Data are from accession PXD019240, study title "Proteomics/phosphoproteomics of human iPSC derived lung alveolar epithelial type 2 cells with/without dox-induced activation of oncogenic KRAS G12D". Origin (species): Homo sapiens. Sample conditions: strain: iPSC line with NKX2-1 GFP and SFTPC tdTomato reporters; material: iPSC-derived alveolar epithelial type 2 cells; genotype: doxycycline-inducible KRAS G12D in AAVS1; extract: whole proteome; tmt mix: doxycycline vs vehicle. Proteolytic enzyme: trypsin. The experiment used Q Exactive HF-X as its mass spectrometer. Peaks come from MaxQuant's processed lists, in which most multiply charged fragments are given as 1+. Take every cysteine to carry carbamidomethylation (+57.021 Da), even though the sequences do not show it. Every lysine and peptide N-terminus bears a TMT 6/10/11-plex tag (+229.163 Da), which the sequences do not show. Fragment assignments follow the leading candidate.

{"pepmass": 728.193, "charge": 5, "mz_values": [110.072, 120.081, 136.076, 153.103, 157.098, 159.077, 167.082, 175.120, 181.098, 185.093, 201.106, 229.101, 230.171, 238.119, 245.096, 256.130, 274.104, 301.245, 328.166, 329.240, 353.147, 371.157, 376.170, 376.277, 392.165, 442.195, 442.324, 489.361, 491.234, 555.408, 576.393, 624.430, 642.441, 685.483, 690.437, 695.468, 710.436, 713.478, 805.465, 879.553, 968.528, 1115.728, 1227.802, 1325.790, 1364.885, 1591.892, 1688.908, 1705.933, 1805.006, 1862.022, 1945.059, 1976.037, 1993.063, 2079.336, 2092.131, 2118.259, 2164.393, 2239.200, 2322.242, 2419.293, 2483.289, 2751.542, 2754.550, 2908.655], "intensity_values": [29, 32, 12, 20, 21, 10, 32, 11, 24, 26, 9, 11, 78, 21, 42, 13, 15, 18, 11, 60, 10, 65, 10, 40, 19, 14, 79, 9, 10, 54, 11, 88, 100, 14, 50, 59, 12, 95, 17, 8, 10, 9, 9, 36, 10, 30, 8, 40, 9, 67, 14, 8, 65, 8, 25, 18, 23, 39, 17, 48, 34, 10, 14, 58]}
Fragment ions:
m/z 376.277: y(1)
m/z 489.361: y(2)
m/z 576.393: y(3)
m/z 690.437: y(4)
m/z 805.465: y(5)
m/z 968.528: y(6)
m/z 1325.790: y(7)
m/z 1591.892: y(9)
m/z 1705.933: y(10)
m/z 1805.006: y(11)
m/z 1862.022: y(12)
m/z 1993.063: y(13)
m/z 2092.131: y(14)
m/z 2239.200: y(15)
m/z 2483.289: y(17)
m/z 329.240: b(1)
m/z 442.324: b(2)
m/z 555.408: b(3)
m/z 642.441: b(4)
m/z 713.478: b(5)
m/z 1688.908: y(10)-NH3
m/z 1976.037: y(13)-NH3
m/z 2322.242: y(16)-CH4SO
m/z 2419.293: y(17)-CH4SO
m/z 624.430: b(4)-H2O
m/z 695.468: b(5)-H2O
m/z 879.553: b(7)-H2O
m/z 301.245: a(1)
m/z 685.483: a(5)
m/z 157.098: int. GV
m/z 159.077: int. SA
m/z 167.082: int. PS-H2O
m/z 185.093: int. PS
m/z 238.119: int. SAP-H2O
m/z 245.096: int. PM[Oxidation]
m/z 256.130: int. SAP
m/z 274.104: int. SAD
m/z 371.157: int. PSAD
m/z 392.165: int. PM[Oxidation]F
m/z 442.195: int. PSADA
m/z 491.234: int. PM[Oxidation]FV
m/z 110.072: Imm-H
m/z 120.081: Imm-F
m/z 136.076: Imm-Y
m/z 230.171: tag ion
Best hit: VIISAPSADAPM[Oxidation]FVMGVNHEKYDNSLK 0.65 / VIISAPSADAPMFVM[Oxidation]GVNHEKYDNSLK 0.35